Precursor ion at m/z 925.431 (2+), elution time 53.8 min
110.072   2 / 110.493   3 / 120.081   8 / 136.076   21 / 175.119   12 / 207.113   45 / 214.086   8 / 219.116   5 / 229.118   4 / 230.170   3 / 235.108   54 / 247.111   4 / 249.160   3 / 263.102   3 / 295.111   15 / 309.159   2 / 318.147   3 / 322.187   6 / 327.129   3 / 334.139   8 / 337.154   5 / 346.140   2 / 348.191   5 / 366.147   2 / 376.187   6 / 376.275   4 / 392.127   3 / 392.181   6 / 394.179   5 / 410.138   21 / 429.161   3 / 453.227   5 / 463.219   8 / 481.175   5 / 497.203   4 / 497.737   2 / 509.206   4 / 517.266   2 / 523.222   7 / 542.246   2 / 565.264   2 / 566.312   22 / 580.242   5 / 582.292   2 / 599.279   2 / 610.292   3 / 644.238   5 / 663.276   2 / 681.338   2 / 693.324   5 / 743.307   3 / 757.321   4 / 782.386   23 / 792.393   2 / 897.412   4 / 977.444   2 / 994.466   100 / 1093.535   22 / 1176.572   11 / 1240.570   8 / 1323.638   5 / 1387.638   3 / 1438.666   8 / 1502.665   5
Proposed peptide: AYIDFM[+15.9949]VPDTDLMFR
Estimated confidence: very high, 99%
Mods: oxidation on M6
Calculated mass: 1848.8426 Da
Backbone bonds with an ion: 13 of 14
Precursor neutral mass: 1848.847 Da
Peaks accounted for: 120.081 (immonium F) | 136.076 (immonium Y) | 175.119 (y1) | 207.113 (a2) | 219.116 (internal M[+15.9949]V-CO) | 229.118 (internal ID) | 235.108 (b2) | 247.111 (internal M[+15.9949]V) | 263.102 (internal DF) | 295.111 (internal FM[+15.9949]) | 322.187 (y2) | 348.191 (b3) | 376.187 (internal IDF) | 392.181 (internal YID) | 394.179 (internal FM[+15.9949]V) | 410.138 (internal DFM[+15.9949]) | 429.161 (internal PDTD) | 453.227 (y3) | 463.219 (b4) | 497.737 (y8²⁺) | 509.206 (internal DFM[+15.9949]V) | 523.222 (internal IDFM[+15.9949]) | 542.246 (internal PDTDL) | 566.312 (y4) | 582.292 (a5) | 610.292 (b5) | 681.338 (y5) | 693.324 (b6-CH4SO) | 757.321 (b6) | 782.386 (y6) | 792.393 (b7-CH4SO) | 897.412 (y7) | 977.444 (y8-NH3) | 994.466 (y8) | 1093.535 (y9) | 1176.572 (y10-CH4SO) | 1240.570 (y10) | 1323.638 (y11-CH4SO) | 1387.638 (y11) | 1438.666 (y12-CH4SO) | 1502.665 (y12)

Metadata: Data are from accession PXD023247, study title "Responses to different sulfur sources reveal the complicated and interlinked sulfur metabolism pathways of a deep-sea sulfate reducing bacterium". The biological material was derived from Oceanidesulfovibrio marinus. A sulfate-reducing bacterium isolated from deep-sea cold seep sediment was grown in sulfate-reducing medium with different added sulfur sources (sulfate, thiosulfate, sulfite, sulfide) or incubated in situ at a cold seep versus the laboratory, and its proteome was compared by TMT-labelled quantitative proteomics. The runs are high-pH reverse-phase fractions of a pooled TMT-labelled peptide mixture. Proteins were cut into peptides with trypsin. The mass spectrometer used was Q Exactive Plus, with HCD as the fragmentation method.